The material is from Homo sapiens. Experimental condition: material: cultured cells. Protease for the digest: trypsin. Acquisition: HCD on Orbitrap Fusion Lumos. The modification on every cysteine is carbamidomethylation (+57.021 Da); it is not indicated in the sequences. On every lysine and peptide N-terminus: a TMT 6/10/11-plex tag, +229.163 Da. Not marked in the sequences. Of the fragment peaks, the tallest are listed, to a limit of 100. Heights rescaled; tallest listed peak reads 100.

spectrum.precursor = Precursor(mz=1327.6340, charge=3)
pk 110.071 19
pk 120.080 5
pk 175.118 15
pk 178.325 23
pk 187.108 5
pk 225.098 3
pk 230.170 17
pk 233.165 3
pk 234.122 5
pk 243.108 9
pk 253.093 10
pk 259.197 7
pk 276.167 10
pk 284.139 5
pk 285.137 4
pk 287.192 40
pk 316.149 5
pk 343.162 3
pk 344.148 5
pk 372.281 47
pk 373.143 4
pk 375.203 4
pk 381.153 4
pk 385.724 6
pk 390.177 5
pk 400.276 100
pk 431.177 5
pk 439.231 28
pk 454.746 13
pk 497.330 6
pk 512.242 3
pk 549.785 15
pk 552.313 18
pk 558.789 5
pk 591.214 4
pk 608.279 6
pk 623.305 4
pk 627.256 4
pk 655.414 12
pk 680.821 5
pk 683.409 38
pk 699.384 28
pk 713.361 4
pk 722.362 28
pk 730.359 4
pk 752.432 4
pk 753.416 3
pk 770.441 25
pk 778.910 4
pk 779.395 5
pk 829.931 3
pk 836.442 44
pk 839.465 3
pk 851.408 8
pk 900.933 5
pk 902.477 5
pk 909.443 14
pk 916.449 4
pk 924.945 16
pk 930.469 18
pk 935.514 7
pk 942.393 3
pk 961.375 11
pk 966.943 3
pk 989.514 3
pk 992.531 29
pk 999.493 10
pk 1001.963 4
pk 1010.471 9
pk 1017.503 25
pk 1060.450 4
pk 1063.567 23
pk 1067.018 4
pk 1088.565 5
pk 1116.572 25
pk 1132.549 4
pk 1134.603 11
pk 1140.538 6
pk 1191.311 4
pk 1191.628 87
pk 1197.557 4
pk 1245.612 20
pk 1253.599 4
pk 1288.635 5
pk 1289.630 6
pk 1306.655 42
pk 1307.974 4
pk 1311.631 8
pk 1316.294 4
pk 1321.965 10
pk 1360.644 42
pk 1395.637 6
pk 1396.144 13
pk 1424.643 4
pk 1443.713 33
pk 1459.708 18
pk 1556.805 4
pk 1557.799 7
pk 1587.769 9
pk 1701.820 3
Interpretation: GLPWSCSVEDVQNFLSDCTIHDGAAGVHFIYTR
Estimated confidence: secure
Modifications: only the fixed ones
Theoretical neutral mass: 3979.8824 Da
Intensity explained: 84%
Bonds covered: 30 of 32
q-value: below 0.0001
Protein match: Heterogeneous nuclear ribonucleoprotein F (HNRNPF, P52597)
Taxon: Homo sapiens
Order not shown by the fragments: S16-D17, C18-T19
Annotation: 110.071 imm(H), 120.080 imm(F), 175.118 y1, 187.108 internal-SV, 225.098 internal-HD-CO, 230.170 tag ion, 243.108 internal-QN, 253.093 internal-HD, 259.197 a1, 276.167 y2, 284.139 internal-PW, 285.137 internal-HF, 287.192 b1, 316.149 internal-SVE, 343.162 internal-DVQ, 344.148 internal-VED, 372.281 a2, 375.203 internal-NFL, 381.153 internal-HDGA, 390.177 internal-QNF, 400.276 b2, 431.177 internal-SVED, 439.231 y3, 497.330 b3, 552.313 y4, 655.414 a4, 683.409 b4, 699.384 y5, 713.361 y13-H2O²⁺, 722.362 y13²⁺, 752.432 b5-H2O, 770.441 b5, 778.910 y14²⁺, 836.442 y6, 900.933 y16-NH3²⁺, 902.477 a6, 909.443 y16²⁺, 930.469 b6, 935.514 y7, 989.514 a7, 992.531 y8, 999.493 b7-H2O, 1001.963 y18-NH3²⁺, 1010.471 y18²⁺, 1017.503 b7, 1063.567 y9, 1067.018 y19²⁺, 1116.572 b8, 1134.603 y10, 1140.538 y20²⁺, 1191.628 y11, 1197.557 y21²⁺, 1245.612 b9, 1288.635 y12-H2O, 1289.630 y12-NH3, 1306.655 y12, 1321.965 precursor-NH3³⁺, 1360.644 b10, 1395.637 b22²⁺, 1396.144 b22²⁺ M+1, 1424.643 y25-NH3²⁺, 1443.713 y13, 1459.708 b11, 1556.805 y14, 1557.799 y14 M+1, 1587.769 b12, 1701.820 b13